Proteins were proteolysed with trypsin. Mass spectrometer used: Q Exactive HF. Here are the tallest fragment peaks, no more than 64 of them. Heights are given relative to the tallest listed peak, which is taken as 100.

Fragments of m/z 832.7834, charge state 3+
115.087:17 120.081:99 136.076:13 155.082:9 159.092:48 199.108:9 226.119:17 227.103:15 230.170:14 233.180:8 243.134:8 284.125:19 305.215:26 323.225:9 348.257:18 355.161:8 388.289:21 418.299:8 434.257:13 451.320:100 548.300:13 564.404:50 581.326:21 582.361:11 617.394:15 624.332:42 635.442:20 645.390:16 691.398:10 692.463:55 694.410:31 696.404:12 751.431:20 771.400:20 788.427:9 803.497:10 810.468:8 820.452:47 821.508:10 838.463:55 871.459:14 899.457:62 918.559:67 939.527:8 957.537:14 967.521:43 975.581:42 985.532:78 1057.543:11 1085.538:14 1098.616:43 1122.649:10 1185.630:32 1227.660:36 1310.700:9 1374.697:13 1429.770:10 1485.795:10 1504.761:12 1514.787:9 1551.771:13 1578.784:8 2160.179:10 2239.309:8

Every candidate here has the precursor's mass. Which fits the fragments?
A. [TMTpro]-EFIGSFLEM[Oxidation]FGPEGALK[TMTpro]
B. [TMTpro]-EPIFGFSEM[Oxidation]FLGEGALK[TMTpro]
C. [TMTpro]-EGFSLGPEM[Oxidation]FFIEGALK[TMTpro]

Chosen: A ([TMTpro]-EFIGSFLEM[Oxidation]FGPEGALK[TMTpro]). Looking at matched b and y ions, we get 18 for A, 6 for B and 7 for C.

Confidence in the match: 0.99
Interpreted peaks:
120.08: imm. F
155.08: internal-GP
199.11: internal-PE-CO
227.10: internal-PE
243.13: internal-LE
284.13: internal-GPE
305.22: whole tag
355.16: internal-PEGA
434.26: b1
451.32: y1
564.40: y2
581.33: b2
635.44: y3
692.46: y4
694.41: b3
751.43: b4
803.50: y5-H2O
810.47: a5
820.45: b5-H2O
821.51: y5
838.46: b5
918.56: y6
957.54: a6
967.52: b6-H2O
975.58: y7
985.53: b6
1098.62: b7
1122.65: y8
1227.66: b8
1310.70: b9-CH4SO
1374.70: b9
1514.79: b11-CH4SO
1578.78: b11